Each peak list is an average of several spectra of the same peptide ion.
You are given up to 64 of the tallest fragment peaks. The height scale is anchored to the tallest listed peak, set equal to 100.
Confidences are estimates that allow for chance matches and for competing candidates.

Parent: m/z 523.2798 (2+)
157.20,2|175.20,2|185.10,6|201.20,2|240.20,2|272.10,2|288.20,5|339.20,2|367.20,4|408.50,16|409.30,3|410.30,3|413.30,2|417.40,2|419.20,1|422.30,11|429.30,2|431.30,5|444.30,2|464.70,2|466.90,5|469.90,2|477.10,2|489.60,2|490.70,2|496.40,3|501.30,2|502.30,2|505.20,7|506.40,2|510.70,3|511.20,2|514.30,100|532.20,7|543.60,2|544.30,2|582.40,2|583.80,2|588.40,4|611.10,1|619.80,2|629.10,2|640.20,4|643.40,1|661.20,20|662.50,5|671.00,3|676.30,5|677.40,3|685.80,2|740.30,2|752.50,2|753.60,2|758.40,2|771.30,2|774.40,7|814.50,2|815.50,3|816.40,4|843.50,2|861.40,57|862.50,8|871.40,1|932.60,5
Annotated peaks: {"288.20": "y2", "532.20": "y4", "661.20": "y5", "774.40": "y6", "861.40": "y7", "431.30": "y7 2+", "932.60": "y8", "466.90": "y8 2+", "185.10": "b2", "272.10": "b3", "422.30": "y7-H2O 2+", "367.20": "b4-H2O", "496.40": "b5-H2O", "862.50": "y7 isotope"}
Call: IASLEDELR [near certain]
Molecular formula: C44H76N12O17 | Bond coverage: 6 of 8 | Species: Schizosaccharomyces pombe | Residues whose order the peaks leave open: D6-E7, L8-R9

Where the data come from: The sample was obtained from Schizosaccharomyces pombe. Fragmentation by CID. MS2 resolution: low (0.5 m/z tolerance).